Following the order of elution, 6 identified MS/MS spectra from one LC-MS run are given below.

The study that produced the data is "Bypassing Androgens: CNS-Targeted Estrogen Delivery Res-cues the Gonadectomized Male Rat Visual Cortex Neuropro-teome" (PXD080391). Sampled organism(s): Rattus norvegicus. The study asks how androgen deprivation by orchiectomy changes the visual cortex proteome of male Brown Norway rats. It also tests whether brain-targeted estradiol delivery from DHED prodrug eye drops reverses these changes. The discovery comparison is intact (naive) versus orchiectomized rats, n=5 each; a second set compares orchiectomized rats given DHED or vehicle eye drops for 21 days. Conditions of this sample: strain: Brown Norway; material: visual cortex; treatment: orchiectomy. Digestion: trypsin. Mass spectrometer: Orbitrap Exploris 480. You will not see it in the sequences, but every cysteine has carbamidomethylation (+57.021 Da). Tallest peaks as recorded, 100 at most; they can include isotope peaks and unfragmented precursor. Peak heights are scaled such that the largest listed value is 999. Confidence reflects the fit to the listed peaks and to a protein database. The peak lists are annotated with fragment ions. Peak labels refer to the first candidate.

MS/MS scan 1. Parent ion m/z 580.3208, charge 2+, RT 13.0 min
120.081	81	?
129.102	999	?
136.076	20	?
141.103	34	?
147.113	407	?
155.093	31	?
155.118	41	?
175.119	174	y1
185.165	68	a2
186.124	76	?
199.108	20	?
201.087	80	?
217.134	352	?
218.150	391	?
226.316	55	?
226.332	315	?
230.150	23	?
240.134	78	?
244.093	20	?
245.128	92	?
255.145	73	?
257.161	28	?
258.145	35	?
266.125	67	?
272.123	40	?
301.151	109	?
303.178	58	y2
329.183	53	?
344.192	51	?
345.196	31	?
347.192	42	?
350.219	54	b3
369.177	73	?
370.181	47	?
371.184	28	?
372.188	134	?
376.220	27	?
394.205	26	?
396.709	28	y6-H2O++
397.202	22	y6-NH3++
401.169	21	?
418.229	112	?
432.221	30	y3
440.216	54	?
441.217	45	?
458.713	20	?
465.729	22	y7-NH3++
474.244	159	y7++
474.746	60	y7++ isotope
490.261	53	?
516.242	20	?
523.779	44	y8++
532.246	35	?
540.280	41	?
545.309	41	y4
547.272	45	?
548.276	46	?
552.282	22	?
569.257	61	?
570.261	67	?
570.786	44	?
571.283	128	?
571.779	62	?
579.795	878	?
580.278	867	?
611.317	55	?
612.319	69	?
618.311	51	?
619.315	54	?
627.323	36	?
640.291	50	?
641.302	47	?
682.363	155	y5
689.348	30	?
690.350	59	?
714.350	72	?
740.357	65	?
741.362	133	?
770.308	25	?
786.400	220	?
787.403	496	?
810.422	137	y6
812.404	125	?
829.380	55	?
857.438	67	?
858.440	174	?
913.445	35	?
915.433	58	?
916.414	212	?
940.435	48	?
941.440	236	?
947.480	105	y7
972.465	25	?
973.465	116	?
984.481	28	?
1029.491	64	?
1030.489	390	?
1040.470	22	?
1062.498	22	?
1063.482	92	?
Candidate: IVHQHLEQR, probable
Molecular formula: C50H82N18O14; Matched intensity: 11%; Cleavages seen: 8 of 8; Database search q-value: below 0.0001; Protein match: Ermin (Ermn, Q5RJL0)
Likely interfering peptide: KGDAPAAEAEAK/2 at m/z 579.29, with 147.113 y1, 186.124 b2, 218.150 y2, 301.151 b3, 347.192 y3, 372.188 b4, 418.229 y4, 540.280 b6, 547.272 y5, 611.317 b7, 618.311 y6, 689.348 y7, 740.357 b8, 786.400 y8, 857.438 y9, 940.435 b10, 972.465 y10, 1029.491 y11

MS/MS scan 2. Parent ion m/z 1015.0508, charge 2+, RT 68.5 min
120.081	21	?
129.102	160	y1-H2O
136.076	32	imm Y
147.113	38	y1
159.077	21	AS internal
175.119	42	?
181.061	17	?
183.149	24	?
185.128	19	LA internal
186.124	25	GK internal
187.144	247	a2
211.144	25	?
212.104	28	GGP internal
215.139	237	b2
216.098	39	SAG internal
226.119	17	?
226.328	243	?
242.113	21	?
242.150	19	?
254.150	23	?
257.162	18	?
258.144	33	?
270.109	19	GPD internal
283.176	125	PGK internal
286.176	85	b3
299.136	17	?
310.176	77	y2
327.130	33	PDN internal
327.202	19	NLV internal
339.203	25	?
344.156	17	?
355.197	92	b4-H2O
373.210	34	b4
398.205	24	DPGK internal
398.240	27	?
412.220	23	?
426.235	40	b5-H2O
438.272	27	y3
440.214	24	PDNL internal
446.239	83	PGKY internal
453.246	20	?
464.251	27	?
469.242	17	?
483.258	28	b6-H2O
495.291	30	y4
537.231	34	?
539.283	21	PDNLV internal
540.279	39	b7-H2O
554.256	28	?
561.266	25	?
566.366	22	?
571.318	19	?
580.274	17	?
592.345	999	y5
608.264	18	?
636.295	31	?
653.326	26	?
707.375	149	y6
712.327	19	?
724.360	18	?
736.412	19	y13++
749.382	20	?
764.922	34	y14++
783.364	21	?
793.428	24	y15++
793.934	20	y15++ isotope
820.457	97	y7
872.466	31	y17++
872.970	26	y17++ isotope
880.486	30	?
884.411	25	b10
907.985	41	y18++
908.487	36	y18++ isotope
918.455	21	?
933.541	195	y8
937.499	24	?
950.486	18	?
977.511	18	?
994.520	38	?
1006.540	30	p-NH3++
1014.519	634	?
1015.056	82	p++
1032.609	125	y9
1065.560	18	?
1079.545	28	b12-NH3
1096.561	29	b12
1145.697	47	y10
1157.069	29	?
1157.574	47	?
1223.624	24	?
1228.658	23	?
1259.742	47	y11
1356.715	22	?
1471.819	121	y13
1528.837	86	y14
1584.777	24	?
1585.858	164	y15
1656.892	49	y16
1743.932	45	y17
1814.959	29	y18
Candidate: TLASAGGPDNLVLLDPGKYK, secure
Molecular formula: C91H149N23O29; Matched intensity: 68%; Cleavages seen: 17 of 19; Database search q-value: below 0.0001; Protein match: Alpha-adducin (Add1, Q63028)

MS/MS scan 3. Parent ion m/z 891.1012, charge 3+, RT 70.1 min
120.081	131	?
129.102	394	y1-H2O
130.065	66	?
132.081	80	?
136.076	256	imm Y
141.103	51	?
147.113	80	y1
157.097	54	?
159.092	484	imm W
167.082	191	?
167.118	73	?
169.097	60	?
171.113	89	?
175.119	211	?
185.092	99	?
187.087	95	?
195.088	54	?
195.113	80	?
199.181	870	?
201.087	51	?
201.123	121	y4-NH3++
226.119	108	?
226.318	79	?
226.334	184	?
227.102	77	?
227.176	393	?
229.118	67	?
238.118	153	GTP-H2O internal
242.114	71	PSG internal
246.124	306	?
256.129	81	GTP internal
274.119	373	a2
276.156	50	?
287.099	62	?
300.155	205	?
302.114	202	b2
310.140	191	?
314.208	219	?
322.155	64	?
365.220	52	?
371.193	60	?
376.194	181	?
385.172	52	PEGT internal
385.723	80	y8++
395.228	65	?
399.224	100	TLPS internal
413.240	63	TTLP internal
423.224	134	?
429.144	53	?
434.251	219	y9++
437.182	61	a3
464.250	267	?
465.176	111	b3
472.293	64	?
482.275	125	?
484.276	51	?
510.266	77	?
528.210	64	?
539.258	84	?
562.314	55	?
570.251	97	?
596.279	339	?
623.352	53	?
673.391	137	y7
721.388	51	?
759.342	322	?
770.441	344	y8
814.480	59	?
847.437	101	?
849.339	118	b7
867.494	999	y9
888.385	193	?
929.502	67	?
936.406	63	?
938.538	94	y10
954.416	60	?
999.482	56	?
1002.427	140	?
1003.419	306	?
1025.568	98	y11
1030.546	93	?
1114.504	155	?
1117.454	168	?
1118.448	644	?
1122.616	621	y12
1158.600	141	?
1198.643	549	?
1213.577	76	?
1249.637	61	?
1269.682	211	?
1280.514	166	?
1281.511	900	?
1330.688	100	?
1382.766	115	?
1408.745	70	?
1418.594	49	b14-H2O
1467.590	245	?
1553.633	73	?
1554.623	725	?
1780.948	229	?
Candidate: WDYPEGTPSGGSTTLPSAPPPASTGLK, probable
Molecular formula: C119H179N29O41; Matched intensity: 30%; Cleavages seen: 10 of 26; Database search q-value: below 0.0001; Protein match: RCG38952, isoform CRA_a (Nbdy, A6KL49)
Likely interfering peptide: LISWYDNEYGYSNR/2 at m/z 890.40, with 175.119 y1, 227.176 b2, 314.208 b3, 376.194 y3, 539.258 y4, 596.279 y5, 759.342 y6, 888.385 y7, 1002.427 y8, 1117.454 y9, 1280.514 y10, 1553.633 y12

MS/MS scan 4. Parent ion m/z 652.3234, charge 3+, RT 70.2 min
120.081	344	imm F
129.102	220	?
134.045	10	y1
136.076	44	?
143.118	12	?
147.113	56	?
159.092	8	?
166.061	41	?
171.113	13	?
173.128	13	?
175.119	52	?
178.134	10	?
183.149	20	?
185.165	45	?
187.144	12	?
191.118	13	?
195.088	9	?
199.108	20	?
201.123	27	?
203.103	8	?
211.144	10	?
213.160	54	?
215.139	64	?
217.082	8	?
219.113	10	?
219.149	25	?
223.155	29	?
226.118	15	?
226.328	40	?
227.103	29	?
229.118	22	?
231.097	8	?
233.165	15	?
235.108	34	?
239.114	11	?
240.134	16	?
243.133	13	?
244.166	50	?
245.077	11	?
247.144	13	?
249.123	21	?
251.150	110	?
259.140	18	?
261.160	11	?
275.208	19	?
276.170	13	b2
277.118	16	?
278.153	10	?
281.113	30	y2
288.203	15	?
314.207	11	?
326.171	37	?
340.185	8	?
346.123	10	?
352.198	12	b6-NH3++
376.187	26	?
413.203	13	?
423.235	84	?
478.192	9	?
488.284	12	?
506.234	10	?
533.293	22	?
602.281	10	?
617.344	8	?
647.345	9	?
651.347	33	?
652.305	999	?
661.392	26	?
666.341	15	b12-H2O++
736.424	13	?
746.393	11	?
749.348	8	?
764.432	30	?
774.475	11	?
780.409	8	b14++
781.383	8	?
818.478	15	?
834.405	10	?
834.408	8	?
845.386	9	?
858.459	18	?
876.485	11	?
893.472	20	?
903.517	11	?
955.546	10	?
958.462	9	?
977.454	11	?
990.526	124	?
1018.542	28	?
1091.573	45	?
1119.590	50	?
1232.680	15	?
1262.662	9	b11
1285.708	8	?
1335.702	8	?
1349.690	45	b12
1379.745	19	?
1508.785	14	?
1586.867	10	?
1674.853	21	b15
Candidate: KFLALM[Oxidation]REEGASPLDFD, probable
Molecular formula: C87H135N21O28S; Matched intensity: 14%; Cleavages seen: 6 of 16; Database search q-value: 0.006; Protein match: Vesicle-fusing ATPase (Nsf, Q9QUL6)

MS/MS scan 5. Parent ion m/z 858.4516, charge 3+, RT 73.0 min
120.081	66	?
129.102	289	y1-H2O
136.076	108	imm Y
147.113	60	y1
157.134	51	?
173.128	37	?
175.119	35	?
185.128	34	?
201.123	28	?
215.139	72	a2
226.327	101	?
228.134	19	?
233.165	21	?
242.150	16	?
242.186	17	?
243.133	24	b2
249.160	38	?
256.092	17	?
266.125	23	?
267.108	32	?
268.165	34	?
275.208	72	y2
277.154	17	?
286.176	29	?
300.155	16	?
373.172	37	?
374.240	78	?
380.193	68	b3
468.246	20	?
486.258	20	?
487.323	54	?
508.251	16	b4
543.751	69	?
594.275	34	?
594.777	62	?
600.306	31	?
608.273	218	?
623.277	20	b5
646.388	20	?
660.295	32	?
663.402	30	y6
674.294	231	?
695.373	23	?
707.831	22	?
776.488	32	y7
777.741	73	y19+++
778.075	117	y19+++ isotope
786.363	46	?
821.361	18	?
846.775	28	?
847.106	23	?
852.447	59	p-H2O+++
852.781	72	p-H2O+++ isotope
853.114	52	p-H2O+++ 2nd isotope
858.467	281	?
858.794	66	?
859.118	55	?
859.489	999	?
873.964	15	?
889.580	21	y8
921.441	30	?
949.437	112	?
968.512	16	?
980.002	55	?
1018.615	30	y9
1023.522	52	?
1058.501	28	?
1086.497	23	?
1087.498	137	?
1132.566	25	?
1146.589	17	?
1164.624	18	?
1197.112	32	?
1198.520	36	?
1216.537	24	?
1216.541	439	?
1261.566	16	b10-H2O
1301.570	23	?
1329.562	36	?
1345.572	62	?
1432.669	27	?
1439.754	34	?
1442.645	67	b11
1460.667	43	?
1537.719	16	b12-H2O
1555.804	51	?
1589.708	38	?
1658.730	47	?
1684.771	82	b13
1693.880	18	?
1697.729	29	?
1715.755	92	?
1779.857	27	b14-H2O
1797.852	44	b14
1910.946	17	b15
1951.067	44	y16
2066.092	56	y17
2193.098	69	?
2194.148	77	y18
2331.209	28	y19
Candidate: EIHQDWANREYIEIITSSIKK, secure
Molecular formula: C115H181N31O36; Matched intensity: 26%; Cleavages seen: 11 of 20; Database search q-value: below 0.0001; Protein match: Protein BRICK1 (Brk1, A6IBT1)

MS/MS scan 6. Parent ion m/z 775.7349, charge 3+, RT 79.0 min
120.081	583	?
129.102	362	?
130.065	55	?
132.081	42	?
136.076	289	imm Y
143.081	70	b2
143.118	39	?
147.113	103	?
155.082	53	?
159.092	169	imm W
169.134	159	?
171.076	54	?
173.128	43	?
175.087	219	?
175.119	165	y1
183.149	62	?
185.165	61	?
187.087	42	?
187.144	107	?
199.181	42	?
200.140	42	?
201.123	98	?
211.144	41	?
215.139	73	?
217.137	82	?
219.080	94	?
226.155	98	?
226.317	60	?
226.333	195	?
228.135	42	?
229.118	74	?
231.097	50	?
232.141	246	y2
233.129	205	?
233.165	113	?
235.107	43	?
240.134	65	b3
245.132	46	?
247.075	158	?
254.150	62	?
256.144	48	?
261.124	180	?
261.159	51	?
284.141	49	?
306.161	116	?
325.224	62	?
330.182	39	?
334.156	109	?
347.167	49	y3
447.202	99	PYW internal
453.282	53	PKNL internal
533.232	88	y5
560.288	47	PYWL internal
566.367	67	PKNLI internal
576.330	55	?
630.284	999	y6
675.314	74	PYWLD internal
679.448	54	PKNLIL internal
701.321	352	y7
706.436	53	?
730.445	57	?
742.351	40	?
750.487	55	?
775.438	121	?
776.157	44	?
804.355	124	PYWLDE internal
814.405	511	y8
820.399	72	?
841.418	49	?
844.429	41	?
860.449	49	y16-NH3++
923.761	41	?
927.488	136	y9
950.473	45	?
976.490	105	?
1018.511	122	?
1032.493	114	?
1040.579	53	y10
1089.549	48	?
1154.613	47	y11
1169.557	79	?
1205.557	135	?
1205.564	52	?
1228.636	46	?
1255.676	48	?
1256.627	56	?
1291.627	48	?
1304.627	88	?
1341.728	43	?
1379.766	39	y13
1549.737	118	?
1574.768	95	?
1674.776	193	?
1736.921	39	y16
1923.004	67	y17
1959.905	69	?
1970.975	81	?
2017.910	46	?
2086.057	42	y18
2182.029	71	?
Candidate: AAPYWLDEPKNLILAPGEDGR, secure
Molecular formula: C106H161N27O32; Matched intensity: 38%; Cleavages seen: 15 of 20; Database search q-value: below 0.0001; Protein match: Neurofascin (Nfasc, P97685)